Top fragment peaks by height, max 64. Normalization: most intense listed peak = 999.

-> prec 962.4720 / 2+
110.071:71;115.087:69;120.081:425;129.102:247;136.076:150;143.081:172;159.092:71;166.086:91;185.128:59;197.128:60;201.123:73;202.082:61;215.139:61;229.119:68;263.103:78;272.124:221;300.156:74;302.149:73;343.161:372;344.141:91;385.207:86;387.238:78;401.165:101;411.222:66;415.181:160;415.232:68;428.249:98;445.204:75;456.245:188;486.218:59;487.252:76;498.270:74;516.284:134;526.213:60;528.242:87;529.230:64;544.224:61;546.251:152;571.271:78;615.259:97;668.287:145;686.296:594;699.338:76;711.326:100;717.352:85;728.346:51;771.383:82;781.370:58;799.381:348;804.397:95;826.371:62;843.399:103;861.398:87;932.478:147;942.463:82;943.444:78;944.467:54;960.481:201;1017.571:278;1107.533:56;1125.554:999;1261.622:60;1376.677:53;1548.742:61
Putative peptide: AAEAIDDIPFGITSNSGVF - 0.99
Modified residues: none
Formula: C86H130N20O30
Precursor error: +1.7 ppm
Explained intensity: 60%
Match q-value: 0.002
Marked peaks: 115.087 = a2+, 120.081 = F immonium, 143.081 = b2+, 166.086 = y1+, 185.128 = int(AI), 197.128 = int(IT-H2O), 201.123 = int(ID-CO), 202.082 = int(SN), 215.139 = int(IT), 229.119 = int(ID), 272.124 = b3+, 300.156 = int(AID), 302.149 = int(PFG), 343.161 = b4+, 385.207 = int(AEAI), 415.181 = int(AIDD), 415.232 = int(IPFG), 428.249 = a5+, 456.245 = b5+, 516.284 = int(PFGIT), 571.271 = b6+, 668.287 = b7-H2O+, 686.296 = b7+, 711.326 = y7+, 771.383 = a8+, 781.370 = b8-H2O+, 799.381 = b8+, 1125.554 = y11+

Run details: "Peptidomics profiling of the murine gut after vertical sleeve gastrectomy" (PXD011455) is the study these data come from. The sample material stems from Mus musculus. Sample conditions: extract: 80% acetonitrile supernatant, HLB solid phase extraction, reduced and alkylated peptides. Keep in mind that nobody digested this sample with a protease before measuring it. Note that the instrument was Q Exactive.